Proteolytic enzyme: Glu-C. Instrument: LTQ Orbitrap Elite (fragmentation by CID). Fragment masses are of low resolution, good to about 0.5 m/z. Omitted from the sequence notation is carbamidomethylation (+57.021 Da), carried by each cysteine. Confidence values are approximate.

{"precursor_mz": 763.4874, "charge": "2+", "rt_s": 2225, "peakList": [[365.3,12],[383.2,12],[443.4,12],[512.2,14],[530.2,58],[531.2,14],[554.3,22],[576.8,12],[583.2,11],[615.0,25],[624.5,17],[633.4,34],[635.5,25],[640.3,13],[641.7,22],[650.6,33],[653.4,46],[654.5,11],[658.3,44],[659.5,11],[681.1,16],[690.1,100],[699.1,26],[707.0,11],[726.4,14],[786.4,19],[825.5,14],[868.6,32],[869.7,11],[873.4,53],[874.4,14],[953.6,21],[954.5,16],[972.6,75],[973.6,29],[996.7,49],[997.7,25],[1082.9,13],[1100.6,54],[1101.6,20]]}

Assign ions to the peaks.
{"y5": 530.2, "y6 +K": 658.3, "y7 +K": 786.4, "y8 +S": 873.4, "y9 +V": 972.6, "y10 +K": 1100.6, "y11++ +K": 615.0, "y12++ +A": 650.6, "y13++ +L": 707.0, "b5": 554.3, "b6 +V": 653.4, "b8 +SK": 868.6, "b9 +K": 996.7, "b12++ +PAT": 633.4, "b13++ +L": 690.1, "y5-H2O": 512.2, "y6-H2O": 640.3, "b6-H2O": 635.5, "y5 M+1": 531.2, "b6 M+1": 654.5, "y6 M+1": 659.5, "b8 M+1": 869.7, "y8 M+1": 874.4, "y9 M+1": 973.6, "b9 M+1": 997.7, "y10 M+1": 1101.6}

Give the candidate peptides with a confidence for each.
1. LLAKKVSKKPATLE (99%)

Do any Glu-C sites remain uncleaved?
None.

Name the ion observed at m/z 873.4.
You are looking at y8 at m/z 873.4, which corresponds to the last 8 residues (SKKPATLE), charge 1+.

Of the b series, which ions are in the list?
b5, b6, b8, b9, b12 and b13.

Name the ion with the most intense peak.
The ion at m/z 690.1 is b13++, corresponding to the first 13 residues (LLAKKVSKKPATL), charge 2+.